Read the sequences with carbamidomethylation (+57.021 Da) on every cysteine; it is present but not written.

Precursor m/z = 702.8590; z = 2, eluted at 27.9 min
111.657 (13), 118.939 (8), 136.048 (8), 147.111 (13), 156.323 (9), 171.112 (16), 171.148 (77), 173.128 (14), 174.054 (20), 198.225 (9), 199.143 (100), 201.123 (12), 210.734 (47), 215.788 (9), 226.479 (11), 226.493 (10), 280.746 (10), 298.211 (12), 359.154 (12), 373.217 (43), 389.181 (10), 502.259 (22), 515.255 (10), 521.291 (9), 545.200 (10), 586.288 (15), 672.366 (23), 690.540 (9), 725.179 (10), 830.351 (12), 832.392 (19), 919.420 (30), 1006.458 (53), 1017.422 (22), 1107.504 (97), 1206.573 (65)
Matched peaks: 373.217 y3+ | 502.259 y4+ | 672.366 y6+ | 832.392 y7+ | 919.420 y8+ | 1006.458 y9+ | 1107.504 y10+ | 1206.573 y11+ | 199.143 b2+ | 298.211 b3+ | 171.148 a2+ | 171.112 int(GI) | 173.128 int(VT-CO) | 201.123 int(VT)
Putative peptide: VVVTSSCGIEPTR
Reliability: almost certain, 99%
Modified residues: only the fixed ones
Elemental formula: C58H101N17O21S
Mass error: -3.1 ppm
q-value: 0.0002

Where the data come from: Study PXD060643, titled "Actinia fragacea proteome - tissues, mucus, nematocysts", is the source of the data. Taxonomy: Actinia fragacea. The protease here was trypsin. Acquisition was done on Q Exactive HF.